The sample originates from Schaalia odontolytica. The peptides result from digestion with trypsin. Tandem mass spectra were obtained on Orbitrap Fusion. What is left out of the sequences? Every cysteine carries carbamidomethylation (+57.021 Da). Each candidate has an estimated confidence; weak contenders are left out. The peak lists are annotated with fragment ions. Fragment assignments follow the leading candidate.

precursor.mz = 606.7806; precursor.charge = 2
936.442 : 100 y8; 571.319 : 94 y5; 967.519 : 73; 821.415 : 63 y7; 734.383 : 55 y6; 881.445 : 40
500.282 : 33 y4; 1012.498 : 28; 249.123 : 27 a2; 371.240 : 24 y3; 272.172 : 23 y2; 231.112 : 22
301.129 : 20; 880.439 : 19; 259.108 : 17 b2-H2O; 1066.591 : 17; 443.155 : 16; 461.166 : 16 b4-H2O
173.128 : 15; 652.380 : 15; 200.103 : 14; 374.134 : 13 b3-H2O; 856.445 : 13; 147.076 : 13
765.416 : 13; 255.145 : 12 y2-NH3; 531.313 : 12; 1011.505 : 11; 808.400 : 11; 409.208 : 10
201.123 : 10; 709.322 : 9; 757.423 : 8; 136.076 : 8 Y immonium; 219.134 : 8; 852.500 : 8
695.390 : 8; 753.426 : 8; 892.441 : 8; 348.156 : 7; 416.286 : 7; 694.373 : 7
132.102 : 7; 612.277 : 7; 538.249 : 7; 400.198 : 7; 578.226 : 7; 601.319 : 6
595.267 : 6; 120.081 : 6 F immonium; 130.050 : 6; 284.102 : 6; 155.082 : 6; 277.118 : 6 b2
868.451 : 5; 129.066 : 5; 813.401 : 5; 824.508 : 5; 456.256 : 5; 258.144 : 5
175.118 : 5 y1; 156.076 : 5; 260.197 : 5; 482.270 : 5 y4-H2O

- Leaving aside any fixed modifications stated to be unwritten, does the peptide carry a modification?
  The answer is no.

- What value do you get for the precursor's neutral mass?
  1211.547 Da, from (m/z − 1.00728) × 2.

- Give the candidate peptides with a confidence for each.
  EFDSYAEVPR
Confidence in the match: 99%
Other contenders: none